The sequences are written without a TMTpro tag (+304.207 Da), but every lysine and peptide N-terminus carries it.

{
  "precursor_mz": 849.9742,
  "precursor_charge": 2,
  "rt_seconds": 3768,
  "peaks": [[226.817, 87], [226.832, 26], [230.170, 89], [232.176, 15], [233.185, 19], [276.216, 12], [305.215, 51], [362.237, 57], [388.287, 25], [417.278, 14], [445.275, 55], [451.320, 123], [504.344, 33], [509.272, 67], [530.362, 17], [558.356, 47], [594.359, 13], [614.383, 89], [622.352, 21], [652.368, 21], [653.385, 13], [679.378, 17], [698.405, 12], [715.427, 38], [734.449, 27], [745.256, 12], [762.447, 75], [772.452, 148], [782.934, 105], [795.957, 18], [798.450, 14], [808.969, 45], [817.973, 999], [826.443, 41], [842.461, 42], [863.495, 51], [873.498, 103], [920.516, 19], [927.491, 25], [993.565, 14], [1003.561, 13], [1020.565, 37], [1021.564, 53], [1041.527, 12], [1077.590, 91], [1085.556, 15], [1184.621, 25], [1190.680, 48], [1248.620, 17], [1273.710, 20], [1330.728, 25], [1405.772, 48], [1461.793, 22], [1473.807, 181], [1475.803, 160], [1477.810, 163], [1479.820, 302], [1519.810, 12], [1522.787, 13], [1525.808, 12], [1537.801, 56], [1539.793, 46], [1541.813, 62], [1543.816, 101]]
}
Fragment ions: 451.320 is y1+ | 614.383 is y2+ | 715.427 is y3+ | 772.452 is y4+ | 873.498 is y5+ | 1020.565 is y6+ | 1077.590 is y7+ | 1190.680 is y8+ | 362.237 is b1+ | 509.272 is b2+ | 622.352 is b3+ | 679.378 is b4+ | 826.443 is b5+ | 927.491 is b6+ | 1085.556 is b8+ | 1248.620 is b9+ | 698.405 is y3-NH3+ | 1273.710 is y9-CH4SO+ | 445.275 is b2-CH4SO+ | 558.356 is b3-CH4SO+ | 762.447 is b5-CH4SO+ | 863.495 is b6-CH4SO+ | 920.516 is b7-CH4SO+ | 1021.564 is b8-CH4SO+ | 1184.621 is b9-CH4SO+ | 594.359 is a3+ | 798.450 is a5+ | 817.973 is precursor-CH4SO++ | 305.215 is cleaved tag
Ranking:
#1 GM(+15.99)LGFTGTYK - 0.99
Modified residues: oxidation on M2; Elemental formula: C65[13C]14H125N13[15N]4O21S; Calculated monoisotopic mass: 1697.9308 Da; Mass error: +1.8 ppm; Intensity explained: 56%; Cleavages seen: 9 of 9; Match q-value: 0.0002; Stretches of unproven order: none

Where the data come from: The sample was digested using trypsin. Instrument used: Orbitrap Fusion Lumos.